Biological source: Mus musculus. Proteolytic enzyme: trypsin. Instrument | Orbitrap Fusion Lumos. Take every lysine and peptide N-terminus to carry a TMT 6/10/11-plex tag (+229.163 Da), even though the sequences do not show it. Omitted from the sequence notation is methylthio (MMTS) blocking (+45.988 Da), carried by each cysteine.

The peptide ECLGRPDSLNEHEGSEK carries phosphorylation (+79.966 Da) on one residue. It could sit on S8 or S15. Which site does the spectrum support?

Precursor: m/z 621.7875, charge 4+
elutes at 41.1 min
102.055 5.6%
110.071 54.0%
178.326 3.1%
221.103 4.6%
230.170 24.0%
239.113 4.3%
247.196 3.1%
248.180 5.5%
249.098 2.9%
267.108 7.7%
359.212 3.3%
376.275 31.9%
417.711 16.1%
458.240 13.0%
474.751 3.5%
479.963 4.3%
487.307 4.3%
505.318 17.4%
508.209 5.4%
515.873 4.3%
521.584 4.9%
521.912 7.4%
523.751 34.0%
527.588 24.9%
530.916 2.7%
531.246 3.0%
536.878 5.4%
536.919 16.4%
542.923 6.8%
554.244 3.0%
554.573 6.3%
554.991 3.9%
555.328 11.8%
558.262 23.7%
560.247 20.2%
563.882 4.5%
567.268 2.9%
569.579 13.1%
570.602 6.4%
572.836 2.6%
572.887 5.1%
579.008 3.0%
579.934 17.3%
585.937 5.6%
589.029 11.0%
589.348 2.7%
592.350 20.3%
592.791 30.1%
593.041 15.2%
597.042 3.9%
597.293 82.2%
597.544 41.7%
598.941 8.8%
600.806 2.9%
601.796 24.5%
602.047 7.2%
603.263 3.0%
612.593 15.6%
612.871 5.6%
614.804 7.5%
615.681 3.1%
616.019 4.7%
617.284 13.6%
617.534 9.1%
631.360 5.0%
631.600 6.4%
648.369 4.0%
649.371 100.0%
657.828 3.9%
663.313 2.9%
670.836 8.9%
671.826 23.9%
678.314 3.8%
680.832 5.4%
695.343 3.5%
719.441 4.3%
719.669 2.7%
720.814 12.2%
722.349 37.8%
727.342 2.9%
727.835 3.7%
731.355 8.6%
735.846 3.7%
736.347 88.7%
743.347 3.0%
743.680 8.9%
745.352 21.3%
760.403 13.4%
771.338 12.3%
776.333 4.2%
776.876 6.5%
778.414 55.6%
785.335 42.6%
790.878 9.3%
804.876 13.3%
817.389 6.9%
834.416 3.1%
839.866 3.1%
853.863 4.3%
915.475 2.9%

site: S8 | peptide: ECLGRPDS[Phospho]LNEHEGSEK. y4 at 649.371, y5 at 778.414 and b11(2+) at 785.335: consistent with S8, not with S15.

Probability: 0.99
Identified fragments:
376.275: y1
505.318: y2
592.350: y3
649.371: y4
778.414: y5
915.475: y6
458.240: y6(2+)
359.212: b1
508.209: b2
678.314: b4
834.416: b5
417.711: b5(2+)
523.751: b7(2+)
720.814: b10(2+)
785.335: b11(2+)
853.863: b12(2+)
569.579: b12(3+)
612.593: b13(3+)
631.600: b14(3+)
487.307: y2-H2O
631.360: y4-H2O
760.403: y5-H2O
670.836: y10-H3PO4(2+)
776.876: y12-H3PO4(2+)
817.389: b5-NH3
558.262: b8-H3PO4(2+)
614.804: b9-H3PO4(2+)
671.826: b10-H3PO4(2+)
736.347: b11-H3PO4(2+)
776.333: b11-H2O(2+)
804.876: b12-H3PO4(2+)
597.293: precursor-H3PO4(4+)
617.284: precursor-H2O(4+)
617.534: precursor-NH3(4+)
239.113: int EH-CO
249.098: int EH-H2O
267.108: int EH
102.055: imm E
110.071: imm H
230.170: intact tag
597.544: precursor-H3PO4(4+) iso1